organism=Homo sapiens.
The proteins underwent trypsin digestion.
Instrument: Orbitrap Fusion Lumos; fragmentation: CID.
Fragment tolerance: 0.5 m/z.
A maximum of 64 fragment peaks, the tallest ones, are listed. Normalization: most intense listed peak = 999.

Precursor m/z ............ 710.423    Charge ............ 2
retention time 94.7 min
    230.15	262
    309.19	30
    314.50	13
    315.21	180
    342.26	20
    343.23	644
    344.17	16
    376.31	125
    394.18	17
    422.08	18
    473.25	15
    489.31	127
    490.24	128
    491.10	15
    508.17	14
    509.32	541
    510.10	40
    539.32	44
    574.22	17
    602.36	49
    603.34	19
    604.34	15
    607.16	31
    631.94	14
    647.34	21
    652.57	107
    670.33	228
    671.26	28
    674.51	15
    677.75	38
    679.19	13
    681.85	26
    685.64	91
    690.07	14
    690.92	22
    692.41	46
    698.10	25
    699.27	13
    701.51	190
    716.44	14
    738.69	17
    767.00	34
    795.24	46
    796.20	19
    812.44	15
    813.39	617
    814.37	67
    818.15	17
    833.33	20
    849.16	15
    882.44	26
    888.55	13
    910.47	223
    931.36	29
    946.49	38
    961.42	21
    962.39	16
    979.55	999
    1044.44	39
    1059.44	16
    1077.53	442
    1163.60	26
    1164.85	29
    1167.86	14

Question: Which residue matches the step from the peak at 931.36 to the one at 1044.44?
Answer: A residue mass of 113.08, that of leucine or isoleucine (L/I), matches the observed gap of 113.08.

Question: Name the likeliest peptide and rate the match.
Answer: (tmt)-IPS(ph)PNILK(tmt), probability 99%

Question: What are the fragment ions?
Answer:
y1: 376.31
y2: 489.31
y3: 602.36
y5: 813.39
y7: 1077.53
y7 2+: 539.32
b1: 343.23
b3: 607.16
b6: 931.36
b7: 1044.44
y6-H3PO4: 882.44
y7-H3PO4: 979.55
y7-H3PO4 2+: 490.24
b3-H3PO4: 509.32
b6-H3PO4: 833.33
b7-H3PO4: 946.49
a1: 315.21
prec-H2O 2+: 701.51
y3 isotope: 603.34
y5 isotope: 814.37

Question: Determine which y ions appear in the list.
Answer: y1, y2, y3, y5 and y7.

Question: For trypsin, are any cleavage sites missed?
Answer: None were missed.